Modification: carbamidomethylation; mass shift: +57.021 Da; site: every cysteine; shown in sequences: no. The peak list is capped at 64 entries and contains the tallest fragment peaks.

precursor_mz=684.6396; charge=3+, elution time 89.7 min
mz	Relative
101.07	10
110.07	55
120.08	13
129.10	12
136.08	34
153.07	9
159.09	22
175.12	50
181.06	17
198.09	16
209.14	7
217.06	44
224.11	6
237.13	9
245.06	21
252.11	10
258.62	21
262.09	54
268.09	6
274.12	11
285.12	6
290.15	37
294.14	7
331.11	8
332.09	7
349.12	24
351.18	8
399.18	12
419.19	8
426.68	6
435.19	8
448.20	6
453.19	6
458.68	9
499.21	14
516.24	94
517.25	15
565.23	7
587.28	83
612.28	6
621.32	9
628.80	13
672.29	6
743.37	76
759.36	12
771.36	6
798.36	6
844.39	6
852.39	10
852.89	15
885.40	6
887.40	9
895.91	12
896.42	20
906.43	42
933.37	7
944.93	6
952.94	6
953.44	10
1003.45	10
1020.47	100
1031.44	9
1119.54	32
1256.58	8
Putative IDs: {"M[Oxidation]NSWFNHVNYGVAPEDR": 0.99}
Modifications: oxidation on M1
Formula: C90H126N26O28S
Precursor error: +0.7 ppm
Share of listed intensity explained: 84%
Bonds covered: 14 of 16
Protein: Flavin-containing monooxygenase 1 (Fmo1, P50285)
Species: Mus musculus
Measured neutral mass: 2050.897 Da
Fragment matches: 175.12 y1, 290.15 y2, 419.19 y3, 516.24 y4, 258.62 y4^2, 587.28 y5, 294.14 y5^2, 743.37 y7, 906.43 y8, 1020.47 y9, 1119.54 y10, 628.80 y11^2, 759.36 y13^2, 852.39 y14^2, 895.91 y15^2, 952.94 y16^2, 262.09 b2, 349.12 b3, 933.37 b7, 499.21 y4-NH3, 1003.45 y9-NH3, 887.40 y15-NH3^2, 198.09 b2-CH4SO, 245.06 b2-NH3, 285.12 b3-CH4SO, 331.11 b3-H2O, 332.09 b3-NH3, 458.68 b7-NH3^2, 565.23 b9-NH3^2, 209.14 int(HV-CO), 224.11 int(NH-CO), 237.13 int(HV), 252.11 int(NH), 274.12 int(SW), 351.18 int(NHV), 399.18 int(FNH), 448.20 int(WFN), 110.07 imm(H), 120.08 imm(F), 136.08 imm(Y), 159.09 imm(W), 852.89 y14^2 isotope, 896.42 y15^2 isotope, 953.44 y16^2 isotope

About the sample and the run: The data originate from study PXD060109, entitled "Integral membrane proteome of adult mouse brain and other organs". Biological source: Mus musculus. Sample details: genotype: wild type; material: kidney; extract: integral membrane fraction (carbonate-extracted); time: adult. Protease used: trypsin.